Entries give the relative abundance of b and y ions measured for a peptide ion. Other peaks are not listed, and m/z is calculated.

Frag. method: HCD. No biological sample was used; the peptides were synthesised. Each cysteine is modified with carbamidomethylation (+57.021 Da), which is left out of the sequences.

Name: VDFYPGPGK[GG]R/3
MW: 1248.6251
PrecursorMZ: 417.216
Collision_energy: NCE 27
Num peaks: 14
175.119 2 y1
215.103 13 b2
286.169 22 y4++
314.680 3 y5++
362.171 15 b3
363.206 100 y6++
417.257 6 y2
444.738 14 y7++
474.278 9 y3
525.234 7 b4
571.331 27 y4
628.353 21 y5
725.405 51 y6
888.469 2 y7

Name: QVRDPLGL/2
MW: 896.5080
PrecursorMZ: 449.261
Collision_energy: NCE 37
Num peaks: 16
132.102 91 y1
189.123 65 y2
228.134 3 b2
250.135 28 b4++
298.661 11 b5++
302.207 1 y3
383.714 6 b7++
384.235 21 b3
385.232 4 y7++
399.260 3 y4
499.262 100 b4
596.315 53 b5
670.388 18 y6
709.399 23 b6
766.421 21 b7
769.457 5 y7

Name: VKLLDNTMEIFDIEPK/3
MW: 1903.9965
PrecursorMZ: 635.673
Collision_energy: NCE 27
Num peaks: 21
147.113 5 y1
244.166 36 y2
342.208 4 b6++
373.208 10 y3
374.697 10 y6++
392.732 5 b7++
431.239 6 y7++
458.252 4 b8++
486.292 16 y4
522.773 18 b9++
579.315 4 b10++
601.319 39 y5
683.409 11 b6
748.388 100 y6
784.456 55 b7
861.472 45 y7
915.497 31 b8
990.514 39 y8
1044.539 56 b9
1121.555 4 y9
1157.623 11 b10

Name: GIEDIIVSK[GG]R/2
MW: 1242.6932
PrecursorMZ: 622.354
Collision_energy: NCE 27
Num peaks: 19
171.113 18 b2
175.119 5 y1
300.155 6 b3
358.724 1 y5++
415.182 32 b4
415.266 1 y6++
417.257 7 y2
472.780 1 y7++
504.289 40 y3
528.266 31 b5
537.301 11 y8++
593.843 2 y9++
603.357 73 y4
641.350 10 b6
716.441 100 y5
740.419 4 b7
829.525 19 y6
944.552 29 y7
1073.595 22 y8

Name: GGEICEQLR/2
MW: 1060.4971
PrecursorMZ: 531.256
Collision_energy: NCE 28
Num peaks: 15
115.050 13 b2
175.119 9 y1
244.093 42 b3
288.203 7 y2
353.171 6 y5++
357.177 8 b4
409.713 17 y6++
416.262 11 y3
474.234 1 y7++
517.208 2 b5
545.304 26 y4
705.335 100 y5
774.309 1 b7
818.419 30 y6
947.461 2 y7

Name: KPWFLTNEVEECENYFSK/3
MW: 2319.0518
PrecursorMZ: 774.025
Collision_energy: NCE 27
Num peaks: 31
147.113 16 y1
226.155 11 b2
234.145 35 y2
381.213 37 y3
412.234 5 b3
474.200 12 y7++
508.764 45 b8++
538.721 3 y8++
544.277 27 y4
558.298 7 b9++
559.303 13 b4
603.243 5 y9++
622.819 9 b10++
652.777 4 y10++
658.320 30 y5
672.387 21 b5
687.340 4 b11++
773.434 22 b6
787.362 31 y6
831.877 3 b13++
887.477 33 b7
888.898 4 b14++
947.393 51 y7
970.430 11 b15++
1016.520 100 b8
1076.435 60 y8
1115.588 33 b9
1205.478 94 y9
1244.631 19 b10
1304.546 12 y10
1373.674 9 b11

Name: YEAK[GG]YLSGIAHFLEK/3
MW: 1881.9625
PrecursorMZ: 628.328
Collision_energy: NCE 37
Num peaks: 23
147.113 43 y1
276.155 21 y2
293.113 100 b2
337.187 17 y5++
364.150 14 b3
372.706 19 y6++
389.239 30 y3
457.758 9 y8++
501.274 15 y9++
536.308 61 y4
557.816 8 y10++
606.288 13 b4
639.348 17 y11++
673.367 75 y5
744.404 87 y6
760.417 6 y12++
795.936 8 y13++
857.488 14 y7
914.509 49 y8
1001.541 94 y9
1026.489 7 b8
1114.625 48 y10
1277.689 40 y11

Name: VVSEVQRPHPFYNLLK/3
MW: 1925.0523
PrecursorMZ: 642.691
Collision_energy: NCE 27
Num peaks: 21
147.113 5 y1
199.144 19 b2
260.197 2 y2
286.176 2 b3
415.219 1 b4
447.758 7 y7++
448.253 3 b8++
516.783 3 b9++
642.346 3 b6
706.893 4 y11++
756.428 7 y12++
777.397 8 b13++
798.447 1 b7
820.949 7 y13++
833.939 11 b14++
864.465 100 y14++
890.481 4 b15++
894.508 5 y7
895.500 2 b8
913.999 13 y15++
1032.558 4 b9

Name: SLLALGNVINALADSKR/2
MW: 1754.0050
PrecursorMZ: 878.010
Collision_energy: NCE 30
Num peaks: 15
175.119 4 y1
201.123 20 b2
314.207 39 b3
385.245 53 b4
498.329 12 b5
555.350 17 b6
629.349 4 y12++
685.891 8 y13++
721.410 5 y14++
777.952 7 y15++
874.474 23 y8
1200.670 22 y11
1257.691 100 y12
1370.775 20 y13
1441.812 10 y14

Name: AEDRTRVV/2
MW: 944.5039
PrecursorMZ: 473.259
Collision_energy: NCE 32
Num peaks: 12
118.086 8 y1
201.087 17 b2
217.155 7 y2
315.706 51 y5++
316.114 1 b3
365.186 34 b6++
373.219 100 y6++
414.720 7 b7++
437.741 3 y7++
472.215 6 b4
474.303 16 y4
573.263 2 b5

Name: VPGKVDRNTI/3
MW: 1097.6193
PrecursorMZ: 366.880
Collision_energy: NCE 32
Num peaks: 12
132.102 9 y1
197.128 1 b2
233.150 4 y2
382.245 10 b4
423.246 13 y7++
451.756 23 y8++
500.283 43 y9++
503.294 26 y4
618.321 53 y5
717.389 100 y6
845.484 24 y7
902.505 98 y8

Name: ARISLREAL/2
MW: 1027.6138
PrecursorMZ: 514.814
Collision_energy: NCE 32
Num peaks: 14
132.102 25 y1
203.139 17 y2
228.146 25 b2
341.230 4 b3
349.227 29 b6++
413.748 38 b7++
428.262 8 b4
449.267 21 b8++
479.296 8 y8++
488.283 8 y4
541.346 17 b5
601.367 12 y5
688.399 83 y6
801.483 100 y7

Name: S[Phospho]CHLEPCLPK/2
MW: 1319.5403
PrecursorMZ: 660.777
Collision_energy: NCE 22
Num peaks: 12
147.113 4 y1
244.166 88 y2
357.250 12 y3
465.095 15 b3
497.263 49 y8++
577.278 31 y9++
578.179 23 b4
614.333 100 y5
707.222 65 b5
743.376 41 y6
856.460 51 y7
1077.389 42 b8